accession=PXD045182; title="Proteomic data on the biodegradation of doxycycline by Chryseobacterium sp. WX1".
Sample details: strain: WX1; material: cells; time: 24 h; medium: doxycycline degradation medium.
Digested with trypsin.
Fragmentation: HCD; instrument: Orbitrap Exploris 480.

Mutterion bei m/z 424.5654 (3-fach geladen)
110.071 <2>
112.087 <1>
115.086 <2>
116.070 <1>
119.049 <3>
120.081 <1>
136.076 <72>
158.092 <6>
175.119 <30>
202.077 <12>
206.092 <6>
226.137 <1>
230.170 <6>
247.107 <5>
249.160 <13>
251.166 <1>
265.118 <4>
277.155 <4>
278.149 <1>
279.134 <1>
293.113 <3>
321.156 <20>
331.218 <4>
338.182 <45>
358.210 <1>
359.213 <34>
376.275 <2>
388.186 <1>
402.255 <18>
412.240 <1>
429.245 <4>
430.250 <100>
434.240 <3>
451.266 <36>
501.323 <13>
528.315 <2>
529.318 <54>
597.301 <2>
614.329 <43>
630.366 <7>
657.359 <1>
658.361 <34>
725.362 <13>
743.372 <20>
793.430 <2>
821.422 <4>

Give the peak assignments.
y1 +R 175.119
y2 +Y 338.182
y3 +I 451.266
y3^2 226.137
y4 +Y 614.329
y5 +E 743.372
b1 +[TMT6plex]-E 359.213
b2 +A 430.250
b3 +V 529.318
b4 +E 658.361
b5 +Y 821.422
y1-NH3 158.092
y2-NH3 321.156
y3-NH3 434.240
y4-NH3 597.301
y5-H2O 725.362
b2-H2O 412.240
a1 331.218
a2 402.255
a3 501.323
a4 630.366
a5 793.430
internal YI-CO 249.160
internal EY-CO 265.118
internal YI 277.155
internal EY 293.113
immonium R-NH3 112.087
immonium Y 136.076
tag ion 230.170

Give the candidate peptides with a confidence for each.
1) [TMT6plex]-EAVEYIYR | 0.99

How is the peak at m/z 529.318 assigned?
Peak at m/z 529.318, assigned b3: the first 3 residues (EAV), charge 1+.

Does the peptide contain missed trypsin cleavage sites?
None were missed.

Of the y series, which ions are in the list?
y1, y2, y3, y4 and y5.